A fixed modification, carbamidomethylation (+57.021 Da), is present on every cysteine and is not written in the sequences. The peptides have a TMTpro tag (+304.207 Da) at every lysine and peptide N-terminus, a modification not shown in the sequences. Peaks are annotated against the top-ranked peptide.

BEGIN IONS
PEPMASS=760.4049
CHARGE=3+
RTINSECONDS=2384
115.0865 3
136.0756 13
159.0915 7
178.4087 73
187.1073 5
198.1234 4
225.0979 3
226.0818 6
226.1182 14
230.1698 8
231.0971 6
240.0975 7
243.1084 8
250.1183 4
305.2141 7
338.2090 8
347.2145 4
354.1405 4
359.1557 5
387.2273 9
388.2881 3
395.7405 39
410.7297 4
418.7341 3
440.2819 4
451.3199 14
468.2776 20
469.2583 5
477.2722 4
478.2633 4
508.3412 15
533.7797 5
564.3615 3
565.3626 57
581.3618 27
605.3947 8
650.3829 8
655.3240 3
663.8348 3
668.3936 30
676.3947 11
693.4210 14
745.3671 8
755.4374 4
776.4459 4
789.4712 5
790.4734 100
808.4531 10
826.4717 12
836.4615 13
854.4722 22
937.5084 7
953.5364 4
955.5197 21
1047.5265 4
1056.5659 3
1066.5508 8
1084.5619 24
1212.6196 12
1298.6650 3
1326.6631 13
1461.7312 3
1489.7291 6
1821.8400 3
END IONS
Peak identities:
| m/z | ion |
|---|---|
| 136.0756 | imm(Y) |
| 159.0915 | imm(W) |
| 198.1234 | internal PQ-CO |
| 226.1182 | internal PQ |
| 231.0971 | internal TE |
| 243.1084 | internal QN |
| 305.2141 | cleaved tag |
| 347.2145 | y4 2+ |
| 359.1557 | internal TEQ |
| 387.2273 | y5-NH3 2+ |
| 395.7405 | y5 2+ |
| 440.2819 | a1 |
| 451.3199 | y1 |
| 468.2776 | b1 |
| 477.2722 | y6 2+ |
| 508.3412 | y2 |
| 565.3626 | y3 |
| 581.3618 | b2 |
| 650.3829 | b3-H2O |
| 668.3936 | b3 |
| 676.3947 | y4-NH3 |
| 693.4210 | y4 |
| 790.4734 | y5 |
| 836.4615 | b4-H2O |
| 854.4722 | b4 |
| 937.5084 | b5-H2O |
| 953.5364 | y6 |
| 955.5197 | b5 |
| 1056.5659 | a6 |
| 1066.5508 | b6-H2O |
| 1084.5619 | b6 |
| 1212.6196 | b7 |
| 1298.6650 | a8 |
| 1326.6631 | b8 |
| 1461.7312 | a9 |
| 1489.7291 | b9 |
Interpretation: YISWTEQNYPQGGK (near certain)
Modifications: only the fixed ones; Mass error: +2.2 ppm; From protein: Mitotic checkpoint serine/threonine-protein kinase BUB1 beta (BUB1B, O60566); Protein's organism: Homo sapiens; Precursor neutral mass: 2278.193 Da; Order not shown by the fragments: none

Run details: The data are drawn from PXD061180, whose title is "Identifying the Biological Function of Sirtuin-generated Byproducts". The sample was prepared from Homo sapiens. Experimental condition: strain: HCT116; material: cell lysate; extract: soluble fraction after 48-58 °C heat gradient; multiplexed treatments: water control, O-acetyl-ADP-ribose, ADP-ribose, nicotinamide, NAD, AMP (1 mM each). Cleaved with trypsin. Instrument: Orbitrap Fusion Lumos, HCD.